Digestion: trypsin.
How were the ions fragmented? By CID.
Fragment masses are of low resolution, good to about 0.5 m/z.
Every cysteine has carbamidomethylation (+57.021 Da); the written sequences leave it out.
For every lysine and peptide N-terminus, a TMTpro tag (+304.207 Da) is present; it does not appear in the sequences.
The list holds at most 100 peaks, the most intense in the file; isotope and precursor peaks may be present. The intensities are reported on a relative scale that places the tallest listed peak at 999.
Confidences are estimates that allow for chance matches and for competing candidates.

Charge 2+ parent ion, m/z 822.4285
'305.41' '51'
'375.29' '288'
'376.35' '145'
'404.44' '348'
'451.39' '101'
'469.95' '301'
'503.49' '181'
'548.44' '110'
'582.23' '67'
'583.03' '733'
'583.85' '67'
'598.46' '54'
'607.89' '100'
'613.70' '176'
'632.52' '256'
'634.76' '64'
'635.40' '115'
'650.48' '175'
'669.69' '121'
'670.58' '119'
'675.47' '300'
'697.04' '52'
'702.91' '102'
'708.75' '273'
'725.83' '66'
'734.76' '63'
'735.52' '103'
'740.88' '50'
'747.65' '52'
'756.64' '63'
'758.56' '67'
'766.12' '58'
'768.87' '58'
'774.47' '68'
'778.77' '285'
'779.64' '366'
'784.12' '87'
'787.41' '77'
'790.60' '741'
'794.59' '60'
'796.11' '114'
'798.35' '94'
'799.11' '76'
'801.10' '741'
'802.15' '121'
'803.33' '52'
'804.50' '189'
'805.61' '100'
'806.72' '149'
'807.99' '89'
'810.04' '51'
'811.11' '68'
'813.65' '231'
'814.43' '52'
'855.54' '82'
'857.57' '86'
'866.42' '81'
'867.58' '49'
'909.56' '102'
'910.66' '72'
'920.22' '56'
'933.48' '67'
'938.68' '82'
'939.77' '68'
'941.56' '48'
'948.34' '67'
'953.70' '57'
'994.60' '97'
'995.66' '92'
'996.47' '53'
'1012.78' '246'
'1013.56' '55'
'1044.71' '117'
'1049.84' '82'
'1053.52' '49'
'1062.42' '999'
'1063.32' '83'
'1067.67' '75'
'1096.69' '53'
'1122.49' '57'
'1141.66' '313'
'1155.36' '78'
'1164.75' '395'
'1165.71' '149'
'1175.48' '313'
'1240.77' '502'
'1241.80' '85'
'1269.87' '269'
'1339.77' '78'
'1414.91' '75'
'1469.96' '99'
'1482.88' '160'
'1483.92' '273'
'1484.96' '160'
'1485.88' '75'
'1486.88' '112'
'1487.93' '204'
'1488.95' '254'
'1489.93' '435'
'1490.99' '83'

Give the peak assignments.
y3 375.29, y7 735.52, y8 866.42, y9 994.60, y10 1141.66, y11 1240.77, b1 404.44, b2 503.49, b3 650.48, b4 778.77, b5 909.56, b7 1067.67, b9 1269.87, b11 1469.96, b3-H2O 632.52, b7-H2O 1049.84, precursor-H2O++ 813.65, y8 M+1 867.58, b5 M+1 910.66, y11 M+1 1241.80

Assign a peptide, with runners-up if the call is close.
VVFQMGTSDAER
Confidence: confident

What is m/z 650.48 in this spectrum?
The ion observed at m/z 650.48 is b3. It represents the first 3 residues (VVF), charge 1+.